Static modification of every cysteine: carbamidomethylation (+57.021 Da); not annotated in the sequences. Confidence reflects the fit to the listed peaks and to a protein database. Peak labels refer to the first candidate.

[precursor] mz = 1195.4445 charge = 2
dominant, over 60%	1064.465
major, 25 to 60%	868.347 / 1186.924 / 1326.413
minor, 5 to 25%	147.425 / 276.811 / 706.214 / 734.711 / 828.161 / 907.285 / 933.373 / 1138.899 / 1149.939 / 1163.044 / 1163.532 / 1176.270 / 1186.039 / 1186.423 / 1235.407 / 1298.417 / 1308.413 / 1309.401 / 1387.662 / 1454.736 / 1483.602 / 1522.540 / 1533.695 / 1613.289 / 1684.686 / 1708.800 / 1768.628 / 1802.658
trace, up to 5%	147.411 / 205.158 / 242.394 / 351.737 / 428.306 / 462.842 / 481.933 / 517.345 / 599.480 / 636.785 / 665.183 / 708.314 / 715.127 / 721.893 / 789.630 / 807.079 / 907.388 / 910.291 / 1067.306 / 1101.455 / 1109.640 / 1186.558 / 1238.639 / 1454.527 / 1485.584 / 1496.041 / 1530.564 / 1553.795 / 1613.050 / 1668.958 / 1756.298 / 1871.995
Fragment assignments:
1064.47 → y8+
1326.41 → b10+
1186.92 → p-NH3++
868.35 → y6+
1522.54 → b12+
1298.42 → a10+
1483.60 → y11+
706.21 → b5+
1186.42 → p-H2O++
1309.40 → b10-NH3+
907.29 → b7+
1308.41 → b10-H2O+
1684.69 → y13+
1163.53 → y9+
708.31 → y5+
1067.31 → b8+
Best match: PCCCQSNCCVPVCCQCKI
Probability correct: 0.90
PTMs: only the fixed ones
Precursor error: +2.2 ppm
Matched intensity: 53%
Precursor neutral mass: 2388.874 Da
Order not fixed by the main ion series: P1-Q5, S6-N7, P11-V12, C14-I18

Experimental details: The sample: run type: standard. Fragmentation mode: HCD. Material: synthetic peptides.